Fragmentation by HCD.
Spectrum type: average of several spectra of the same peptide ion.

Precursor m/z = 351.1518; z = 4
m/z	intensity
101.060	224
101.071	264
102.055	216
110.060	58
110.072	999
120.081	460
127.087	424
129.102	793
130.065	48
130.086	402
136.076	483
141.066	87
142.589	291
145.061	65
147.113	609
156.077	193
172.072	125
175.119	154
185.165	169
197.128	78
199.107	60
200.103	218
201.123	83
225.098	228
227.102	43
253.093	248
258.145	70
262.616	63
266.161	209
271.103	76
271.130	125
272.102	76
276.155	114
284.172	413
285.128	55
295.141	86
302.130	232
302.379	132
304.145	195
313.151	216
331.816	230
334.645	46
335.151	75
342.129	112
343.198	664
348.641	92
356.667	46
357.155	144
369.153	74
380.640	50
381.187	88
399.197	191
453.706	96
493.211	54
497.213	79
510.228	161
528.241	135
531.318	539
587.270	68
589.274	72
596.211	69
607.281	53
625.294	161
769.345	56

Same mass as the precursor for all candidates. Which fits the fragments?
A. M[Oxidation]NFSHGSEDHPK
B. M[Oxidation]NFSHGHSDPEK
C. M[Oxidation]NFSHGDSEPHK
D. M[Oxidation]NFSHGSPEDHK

D fits best.

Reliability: firm
Interpreted peaks:
E immonium	102.055
H immonium	110.072
F immonium	120.081
y(1)-18	129.102
y(1)-17	130.086
y(2)^2	142.589
int. GS	145.061
y(1)	147.113
int. PE-28	199.107
y(3)^2	200.103
int. SH	225.098
int. PE	227.102
int. DH	253.093
y(2)-18	266.161
y(2)	284.172
y(5)-18^2	304.145
y(5)^2	313.151
y(9)^3	331.816
p-64^4	335.151
int. PED	342.129
y(6)^2	356.667
int. SHGS	369.153
b(7)-17^2	380.640
y(3)-18	381.187
y(3)	399.197
y(8)^2	453.706
y(4)-18	510.228
y(4)	528.241
y(5)-18	607.281
y(5)	625.294
y(7)	769.345